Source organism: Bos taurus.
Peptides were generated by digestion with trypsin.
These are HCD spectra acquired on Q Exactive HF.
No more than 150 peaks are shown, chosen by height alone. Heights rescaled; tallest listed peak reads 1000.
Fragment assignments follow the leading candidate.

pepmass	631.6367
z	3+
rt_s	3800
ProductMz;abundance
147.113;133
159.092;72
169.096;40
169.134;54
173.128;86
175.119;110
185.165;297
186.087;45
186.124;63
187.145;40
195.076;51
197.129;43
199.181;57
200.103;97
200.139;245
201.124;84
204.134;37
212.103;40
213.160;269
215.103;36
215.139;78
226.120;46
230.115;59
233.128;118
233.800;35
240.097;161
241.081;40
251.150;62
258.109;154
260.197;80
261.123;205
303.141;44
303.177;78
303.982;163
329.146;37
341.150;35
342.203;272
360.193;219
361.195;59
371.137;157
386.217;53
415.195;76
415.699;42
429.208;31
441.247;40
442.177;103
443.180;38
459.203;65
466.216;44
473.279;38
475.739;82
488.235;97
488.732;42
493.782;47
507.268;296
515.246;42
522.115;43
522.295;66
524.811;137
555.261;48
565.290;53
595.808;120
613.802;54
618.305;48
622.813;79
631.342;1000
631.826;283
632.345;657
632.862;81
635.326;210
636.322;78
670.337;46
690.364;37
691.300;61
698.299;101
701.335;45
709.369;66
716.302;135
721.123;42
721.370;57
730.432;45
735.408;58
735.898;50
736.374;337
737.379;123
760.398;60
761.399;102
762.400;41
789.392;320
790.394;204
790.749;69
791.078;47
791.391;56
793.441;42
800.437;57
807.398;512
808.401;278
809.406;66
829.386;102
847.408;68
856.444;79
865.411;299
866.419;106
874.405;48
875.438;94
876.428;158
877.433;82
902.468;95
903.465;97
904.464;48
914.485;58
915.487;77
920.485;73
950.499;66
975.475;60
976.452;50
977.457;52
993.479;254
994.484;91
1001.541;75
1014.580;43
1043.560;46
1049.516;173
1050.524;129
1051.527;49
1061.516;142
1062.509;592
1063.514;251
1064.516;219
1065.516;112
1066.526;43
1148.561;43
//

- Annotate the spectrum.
  y1 175.119
a2 230.115
b2-H2O 240.097
b2-NH3 241.081
b2 258.109
y2 303.177
AQE internal 329.146
b3-H2O 371.137
AQQL internal 441.247
b4-H2O 442.177
b4-H2O isotope 443.180
QMAQ internal 459.203
y8-H2O^2 488.235
y4 507.268
y5-NH3 618.305
y5 635.326
b6-H2O 698.299
b6 716.302
y6 736.374
y6 isotope 737.379
b7 829.386
y7-H2O 847.408
y7 865.411
y7 isotope 866.419
y8-H2O 975.475
y8-NH3 976.452
y8-NH3 isotope 977.457
y8 993.479
y8 isotope 994.484

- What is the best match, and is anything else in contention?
  #1 EQMAQQLAQETQGFQR (very strong, 99%)

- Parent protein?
  Plectin (PLEC, A0A3Q1MRS3), residues 2518 to 2533.

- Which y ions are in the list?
  y1, y2, y4, y5, y6, y7 and y8.

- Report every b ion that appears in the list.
  b2, b6 and b7.